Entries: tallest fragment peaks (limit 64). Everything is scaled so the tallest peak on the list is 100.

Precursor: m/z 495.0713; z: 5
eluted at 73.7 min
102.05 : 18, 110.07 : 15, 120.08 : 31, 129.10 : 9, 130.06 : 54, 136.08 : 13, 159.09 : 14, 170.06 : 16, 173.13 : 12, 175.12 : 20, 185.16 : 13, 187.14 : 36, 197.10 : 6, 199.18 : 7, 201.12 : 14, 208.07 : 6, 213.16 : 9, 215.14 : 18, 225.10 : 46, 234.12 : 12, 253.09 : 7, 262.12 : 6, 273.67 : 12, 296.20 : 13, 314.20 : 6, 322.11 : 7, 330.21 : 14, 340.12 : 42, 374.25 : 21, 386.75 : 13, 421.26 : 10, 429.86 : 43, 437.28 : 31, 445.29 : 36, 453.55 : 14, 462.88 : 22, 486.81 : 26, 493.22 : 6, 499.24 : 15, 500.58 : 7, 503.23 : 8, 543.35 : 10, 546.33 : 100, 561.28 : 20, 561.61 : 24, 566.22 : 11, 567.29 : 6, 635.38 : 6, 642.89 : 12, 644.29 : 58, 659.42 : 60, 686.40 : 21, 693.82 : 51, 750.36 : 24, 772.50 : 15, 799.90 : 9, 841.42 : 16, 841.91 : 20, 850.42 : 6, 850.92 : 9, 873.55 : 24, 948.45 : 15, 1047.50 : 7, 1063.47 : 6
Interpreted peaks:
- y1 +R, 175.12
- y3 +AK, 374.25
- y4 +A, 445.29
- y5 +T, 546.33
- y5^2+, 273.67
- y6 +I, 659.42
- y6^2+, 330.21
- y7 +I, 772.50
- y7^2+, 386.75
- y8 +T, 873.55
- y8^2+, 437.28
- y9^2+ +V, 486.81
- y10^2+ +I, 543.35
- b2 +SH, 225.10
- b3 +D, 340.12
- b5 +PE, 566.22
- b11^2+, 644.29
- b11^3+, 429.86
- b12^2+ +V, 693.82
- b12^3+, 462.88
- b13^2+ +I, 750.36
- b13^3+, 500.58
- b14^2+ +V, 799.90
- b15^2+ +T, 850.42
- b3-18, 322.11
- b15-18^2+, 841.42
- b15-17^2+, 841.91
- a2, 197.10
- internal-VT-28, 173.13
- internal-VI-28, 185.16
- internal-TI-28, 187.14
- internal-VT, 201.12
- internal-VI, 213.16
- internal-TI, 215.14
- internal-HD, 253.09
- internal-IVT-18, 296.20
- internal-IVT, 314.20
- imm(E), 102.05
- imm(H), 110.07
- b15^2+ M+1, 850.92
Interpretation: SHDPEEAIRHDVIVTIITAAKR (99%)
PTMs: none
Elemental formula: C107H179N33O34
Calculated mass: 2470.3292 Da
Share of listed intensity explained: 73%
Cleavages seen: 13 of 21

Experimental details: Taxonomy: Homo sapiens. Experimental condition: extract: whole proteome; method: triplex SILAC (light/medium/heavy), basic reversed-phase fractionation, Q Exactive; silac mix: light lenalidomide 1 uM, medium lenalidomide 10 uM, heavy DMSO; fraction: 20. Protein cleavage by trypsin. The spectra were recorded with HCD fragmentation.